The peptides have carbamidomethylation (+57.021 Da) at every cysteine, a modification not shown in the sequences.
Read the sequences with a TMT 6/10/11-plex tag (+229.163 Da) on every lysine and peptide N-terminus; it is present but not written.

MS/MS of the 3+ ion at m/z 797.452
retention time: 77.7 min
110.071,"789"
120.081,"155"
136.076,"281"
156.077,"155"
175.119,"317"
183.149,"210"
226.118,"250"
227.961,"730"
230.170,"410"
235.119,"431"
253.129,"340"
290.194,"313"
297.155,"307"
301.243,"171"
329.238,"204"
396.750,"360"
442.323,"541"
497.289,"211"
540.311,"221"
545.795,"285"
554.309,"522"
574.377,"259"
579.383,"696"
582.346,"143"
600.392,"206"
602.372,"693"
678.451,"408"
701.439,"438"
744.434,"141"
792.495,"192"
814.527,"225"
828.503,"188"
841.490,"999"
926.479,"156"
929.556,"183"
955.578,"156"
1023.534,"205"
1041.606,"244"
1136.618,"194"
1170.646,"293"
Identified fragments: 175.12: y1 | 744.43: y7 | 841.49: y8 | 1041.61: y10 | 1170.65: y11 | 329.24: b1 | 442.32: b2 | 579.38: b3 | 290.19: b3(2+) | 678.45: b4 | 792.50: b5 | 396.75: b5(2+) | 497.29: b7(2+) | 554.31: b8(2+) | 545.80: b8-17(2+) | 301.24: a1 | 226.12: internal PQ | 297.16: internal PQA | 110.07: immonium H | 230.17: intact tag
Sequence: VLHVNSNNLESIPQAIGSLR
Probability correct: 0.99
PTMs: only the fixed ones
Chemical formula: C101[13C]4H177N30[15N]O32
Theoretical neutral mass: 2389.3280 Da
Matched intensity: 58%
Backbone bonds with an ion: 12 of 19
Protein: Protein lap1 (Lap1, Q9V780)
Measured neutral mass: 2389.334 Da

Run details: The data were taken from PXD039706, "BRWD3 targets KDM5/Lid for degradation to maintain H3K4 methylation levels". Organism: Drosophila melanogaster. Sample conditions: material: embryos; time: 18-24 h after egg laying; extract: anti-HA immunoprecipitation; mixed conditions: BRWD3-HA IP and Oregon-R control IP, 3 replicates each. The sample was digested using trypsin. Tandem mass spectra were obtained on Orbitrap Fusion by means of HCD fragmentation.